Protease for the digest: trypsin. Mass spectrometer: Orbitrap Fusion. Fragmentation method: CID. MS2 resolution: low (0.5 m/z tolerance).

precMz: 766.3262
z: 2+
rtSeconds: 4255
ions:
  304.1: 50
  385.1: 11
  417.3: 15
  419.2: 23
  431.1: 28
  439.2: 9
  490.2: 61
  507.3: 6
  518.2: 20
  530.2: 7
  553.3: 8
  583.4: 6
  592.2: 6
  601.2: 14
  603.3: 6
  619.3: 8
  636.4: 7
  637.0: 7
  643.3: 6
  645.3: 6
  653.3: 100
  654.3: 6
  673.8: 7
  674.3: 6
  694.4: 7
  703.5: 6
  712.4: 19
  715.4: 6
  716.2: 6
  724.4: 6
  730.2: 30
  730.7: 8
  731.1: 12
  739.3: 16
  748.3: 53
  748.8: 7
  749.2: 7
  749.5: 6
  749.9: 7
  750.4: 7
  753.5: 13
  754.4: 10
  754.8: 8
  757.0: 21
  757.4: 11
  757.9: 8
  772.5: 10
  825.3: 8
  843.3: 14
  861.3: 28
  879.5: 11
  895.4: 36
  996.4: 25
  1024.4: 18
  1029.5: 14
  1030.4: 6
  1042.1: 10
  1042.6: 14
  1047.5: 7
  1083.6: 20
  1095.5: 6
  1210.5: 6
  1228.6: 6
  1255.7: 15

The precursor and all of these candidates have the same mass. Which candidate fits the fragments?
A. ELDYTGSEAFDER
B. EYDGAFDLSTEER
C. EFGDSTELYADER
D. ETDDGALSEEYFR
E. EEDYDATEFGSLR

Candidate C.

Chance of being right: 99%
Peak identities:
- 304.1: y(2)
- 419.2: y(3)
- 431.1: b(4)-H2O
- 490.2: y(4)
- 518.2: b(5)-H2O
- 619.3: b(6)-H2O
- 636.4: y(5)-NH3
- 653.3: y(5)
- 654.3: y(5) iso1
- 748.3: b(7)-H2O
- 757.4: precursor-H2O 2+
- 861.3: b(8)-H2O
- 879.5: b(8)
- 895.4: y(7)
- 996.4: y(8)
- 1024.4: b(9)-H2O
- 1042.6: b(9)
- 1083.6: y(9)
- 1095.5: b(10)-H2O
- 1210.5: b(11)-H2O
- 1228.6: b(11)
- 1255.7: y(11)